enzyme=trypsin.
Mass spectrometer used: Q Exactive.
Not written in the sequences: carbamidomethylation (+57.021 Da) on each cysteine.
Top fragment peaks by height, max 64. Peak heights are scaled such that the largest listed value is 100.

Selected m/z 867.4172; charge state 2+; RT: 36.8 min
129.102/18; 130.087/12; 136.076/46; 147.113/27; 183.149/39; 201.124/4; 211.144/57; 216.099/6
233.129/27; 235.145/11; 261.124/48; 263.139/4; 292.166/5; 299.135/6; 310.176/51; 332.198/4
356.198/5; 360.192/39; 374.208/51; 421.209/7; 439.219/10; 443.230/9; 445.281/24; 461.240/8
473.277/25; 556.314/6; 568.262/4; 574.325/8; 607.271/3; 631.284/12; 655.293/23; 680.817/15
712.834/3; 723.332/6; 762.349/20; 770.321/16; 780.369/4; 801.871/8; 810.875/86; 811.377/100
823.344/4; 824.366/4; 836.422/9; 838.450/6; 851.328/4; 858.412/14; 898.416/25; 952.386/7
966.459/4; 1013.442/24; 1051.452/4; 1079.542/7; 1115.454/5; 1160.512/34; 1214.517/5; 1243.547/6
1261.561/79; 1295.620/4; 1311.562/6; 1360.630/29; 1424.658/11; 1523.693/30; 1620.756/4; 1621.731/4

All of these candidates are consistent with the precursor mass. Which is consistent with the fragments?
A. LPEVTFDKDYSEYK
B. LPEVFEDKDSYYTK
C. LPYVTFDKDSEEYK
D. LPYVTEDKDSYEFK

Best fit: C
Tally of matched b and y ions: 11 for A, 8 for B, 26 for C and 15 for D.

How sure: 0.99
Identified fragments:
129.102 → y1-18
130.087 → y1-17
136.076 → imm. Y
147.113 → y1
183.149 → a2
201.124 → int. VT
211.144 → b2
233.129 → int. PY-28
235.145 → int. YV-28
261.124 → int. PY
263.139 → int. YV
292.166 → y2-18
310.176 → y2
356.198 → b3-18
360.192 → int. PYV
374.208 → b3
421.209 → y3-18
439.219 → y3
445.281 → a4
461.240 → int. PYVT
473.277 → b4
556.314 → b5-18
568.262 → y4
574.325 → b5
631.284 → y10^2
655.293 → y5
680.817 → y11^2
712.834 → b12^2
723.332 → int. PYVTFD
762.349 → y12^2
770.321 → y6
801.871 → y13-18^2
810.875 → y13^2
811.377 → y13^2 13C
836.422 → b7
858.412 → parent-18^2
898.416 → y7
1013.442 → y8
1079.542 → b9
1160.512 → y9
1243.547 → y10-18
1261.561 → y10
1295.620 → b11
1360.630 → y11
1424.658 → b12
1523.693 → y12
1620.756 → y13